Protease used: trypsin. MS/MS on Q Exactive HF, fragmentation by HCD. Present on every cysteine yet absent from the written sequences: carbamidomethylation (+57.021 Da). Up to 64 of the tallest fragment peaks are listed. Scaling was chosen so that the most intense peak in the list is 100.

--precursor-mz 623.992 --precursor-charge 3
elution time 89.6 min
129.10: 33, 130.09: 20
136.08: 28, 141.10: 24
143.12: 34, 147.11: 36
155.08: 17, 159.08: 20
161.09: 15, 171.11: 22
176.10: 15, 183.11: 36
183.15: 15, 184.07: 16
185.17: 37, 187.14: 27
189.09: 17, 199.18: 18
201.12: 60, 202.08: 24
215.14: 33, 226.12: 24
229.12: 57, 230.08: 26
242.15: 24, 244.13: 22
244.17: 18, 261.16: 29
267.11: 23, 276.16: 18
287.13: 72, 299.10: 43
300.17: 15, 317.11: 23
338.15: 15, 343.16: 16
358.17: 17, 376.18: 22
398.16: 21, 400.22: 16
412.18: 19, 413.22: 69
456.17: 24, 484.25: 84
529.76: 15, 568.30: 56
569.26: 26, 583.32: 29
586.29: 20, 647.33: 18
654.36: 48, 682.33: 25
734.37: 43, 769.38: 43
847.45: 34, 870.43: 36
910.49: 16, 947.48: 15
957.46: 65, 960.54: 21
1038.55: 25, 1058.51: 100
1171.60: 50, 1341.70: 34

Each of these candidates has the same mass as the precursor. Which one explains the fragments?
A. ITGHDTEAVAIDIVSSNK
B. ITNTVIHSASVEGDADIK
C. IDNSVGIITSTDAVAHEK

Result: C, IDNSVGIITSTDAVAHEK.

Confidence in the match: 0.99
Peak annotations:
129.10	y1-H2O
130.09	y1-NH3
143.12	internal GI-CO
147.11	y1
161.09	internal TS-CO
171.11	internal GI
184.07	internal NS-H2O
187.14	internal IT-CO
189.09	internal TS
201.12	a2
202.08	internal NS
215.14	internal IT
226.12	internal SVG-H2O
229.12	b2
230.08	internal DN
242.15	internal AVA
244.13	internal SVG
267.11	internal HE
276.16	y2
299.10	internal DNS-H2O
317.11	internal DNS
338.15	internal AHE
343.16	b3
358.17	internal NSVG
412.18	b4-H2O
413.22	y3
484.25	y4
529.76	y10^2
569.26	b6-NH3
583.32	y5
586.29	b6
654.36	y6
682.33	b7-NH3
769.38	y7
870.43	y8
957.46	y9
1058.51	y10
1171.60	y11
1341.70	y13